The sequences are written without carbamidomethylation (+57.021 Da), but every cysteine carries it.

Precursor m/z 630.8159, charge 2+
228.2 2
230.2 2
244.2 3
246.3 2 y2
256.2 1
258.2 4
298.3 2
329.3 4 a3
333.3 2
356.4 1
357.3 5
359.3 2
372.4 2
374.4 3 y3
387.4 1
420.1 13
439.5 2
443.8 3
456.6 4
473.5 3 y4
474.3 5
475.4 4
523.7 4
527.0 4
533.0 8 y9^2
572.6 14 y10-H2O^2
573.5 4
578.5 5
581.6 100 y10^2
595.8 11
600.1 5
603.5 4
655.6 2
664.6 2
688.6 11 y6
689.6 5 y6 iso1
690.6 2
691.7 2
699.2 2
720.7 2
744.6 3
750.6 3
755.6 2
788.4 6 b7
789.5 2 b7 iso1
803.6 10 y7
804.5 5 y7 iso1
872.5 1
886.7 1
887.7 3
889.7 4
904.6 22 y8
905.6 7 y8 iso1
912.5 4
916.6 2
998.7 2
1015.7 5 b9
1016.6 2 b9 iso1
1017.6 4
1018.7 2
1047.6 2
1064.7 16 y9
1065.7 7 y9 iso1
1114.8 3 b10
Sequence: VPCTDSQVQVK 99%
PTMs: only the fixed ones | Formula: C52H89N15O19S | Monoisotopic mass: 1259.6180 Da | Intensity explained: 62% | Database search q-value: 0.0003

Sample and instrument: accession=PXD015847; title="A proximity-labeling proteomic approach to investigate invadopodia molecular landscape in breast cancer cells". Sample organism: Homo sapiens. Sample conditions: strain: MDA-MB-231; material: cells; extract: avidin pulldown of biotinylated proteins. Proteins were digested with trypsin. Analysis was carried out on LTQ Orbitrap Velos. MS2 resolution: low (0.5 m/z tolerance).